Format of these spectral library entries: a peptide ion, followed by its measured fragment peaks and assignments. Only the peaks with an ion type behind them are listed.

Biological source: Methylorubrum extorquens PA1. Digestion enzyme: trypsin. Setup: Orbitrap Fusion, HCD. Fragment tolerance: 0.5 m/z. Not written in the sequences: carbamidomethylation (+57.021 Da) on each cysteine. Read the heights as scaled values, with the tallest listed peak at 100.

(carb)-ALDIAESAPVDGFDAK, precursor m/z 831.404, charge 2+
115.19 12 b1
201.07 5 y2-NH3
228.12 18 b2
333.20 5 y3
343.09 100 b3
428.27 30 a4
456.26 67 b4
457.28 10 b4 isotope
527.33 25 b5
537.38 19 y5
634.33 6 y6-H2O
652.36 12 y6
656.37 9 b6
751.43 7 y7
848.43 72 y8
849.55 25 y8 isotope
919.68 22 y9
1006.60 19 y10
1007.51 5 y10 isotope
1117.49 8 y11-H2O
1135.58 11 y11
1206.62 20 y12
1207.61 6 y12 isotope
1319.77 7 y13
Certainty: 90%